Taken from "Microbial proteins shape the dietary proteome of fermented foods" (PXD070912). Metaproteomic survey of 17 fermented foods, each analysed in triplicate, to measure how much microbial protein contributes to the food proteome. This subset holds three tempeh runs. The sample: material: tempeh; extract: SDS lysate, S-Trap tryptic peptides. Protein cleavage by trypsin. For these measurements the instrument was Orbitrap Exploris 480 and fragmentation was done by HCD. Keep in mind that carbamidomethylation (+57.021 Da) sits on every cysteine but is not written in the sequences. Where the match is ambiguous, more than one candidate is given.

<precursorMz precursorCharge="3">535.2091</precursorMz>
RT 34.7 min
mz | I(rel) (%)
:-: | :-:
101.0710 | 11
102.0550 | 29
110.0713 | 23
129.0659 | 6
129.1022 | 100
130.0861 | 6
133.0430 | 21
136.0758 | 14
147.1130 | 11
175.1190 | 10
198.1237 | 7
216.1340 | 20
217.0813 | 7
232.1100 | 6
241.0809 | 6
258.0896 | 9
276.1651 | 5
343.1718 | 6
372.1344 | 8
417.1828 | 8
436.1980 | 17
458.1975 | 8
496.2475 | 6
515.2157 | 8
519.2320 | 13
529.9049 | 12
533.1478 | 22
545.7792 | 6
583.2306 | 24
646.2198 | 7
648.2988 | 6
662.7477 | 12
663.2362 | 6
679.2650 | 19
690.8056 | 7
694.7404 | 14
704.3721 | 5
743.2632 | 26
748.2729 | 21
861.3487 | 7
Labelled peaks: 743.2632 -> y(5), 583.2306 -> y(4), 533.1478 -> int. PCCD, 133.0430 -> immonium C(cam), 748.2729 -> b(6), 216.1340 -> b(2), 679.2650 -> y(5)-CH4SO, 436.1980 -> y(3), 694.7404 -> y(10)++, 519.2320 -> y(4)-CH4SO, 662.7477 -> y(10)-CH4SO++, 175.1190 -> y(1), 372.1344 -> y(5)++, 646.2198 -> y(9)++, 861.3487 -> b(7), 198.1237 -> b(2)-H2O, 276.1651 -> y(2)
What it could be:
* SKPCCDLCM[Oxidation]CTR - 0.99
Modifications: oxidation on M9; Molecular formula: C59H102N20O22S5; Calculated mass: 1602.6081 Da; Mass error: -1.6 ppm; Intensity explained: 45%; Backbone bonds with an ion: 8 of 11; Precursor neutral mass: 1602.605 Da; Specificity: one end was not made by the enzyme; Stretches of unproven order: S1-K2, C4-D6